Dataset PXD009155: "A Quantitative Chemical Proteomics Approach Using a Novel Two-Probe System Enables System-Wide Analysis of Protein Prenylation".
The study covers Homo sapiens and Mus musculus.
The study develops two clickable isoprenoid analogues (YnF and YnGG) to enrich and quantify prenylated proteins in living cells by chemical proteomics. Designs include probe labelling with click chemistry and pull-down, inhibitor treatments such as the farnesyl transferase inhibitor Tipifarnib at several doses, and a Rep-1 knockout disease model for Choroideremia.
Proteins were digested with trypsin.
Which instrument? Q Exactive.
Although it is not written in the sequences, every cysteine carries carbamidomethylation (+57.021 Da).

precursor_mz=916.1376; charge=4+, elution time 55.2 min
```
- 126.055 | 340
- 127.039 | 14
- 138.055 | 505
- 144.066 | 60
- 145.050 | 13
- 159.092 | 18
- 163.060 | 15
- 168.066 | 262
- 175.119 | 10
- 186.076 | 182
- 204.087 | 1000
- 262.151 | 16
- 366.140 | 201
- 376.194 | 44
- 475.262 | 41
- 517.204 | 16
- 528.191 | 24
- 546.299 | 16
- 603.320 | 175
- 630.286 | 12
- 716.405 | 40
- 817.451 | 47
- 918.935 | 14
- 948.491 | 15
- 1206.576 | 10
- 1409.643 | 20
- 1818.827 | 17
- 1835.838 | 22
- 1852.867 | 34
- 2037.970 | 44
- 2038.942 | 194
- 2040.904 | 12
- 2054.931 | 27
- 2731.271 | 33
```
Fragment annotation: none
Suggested sequence: no peptide assigned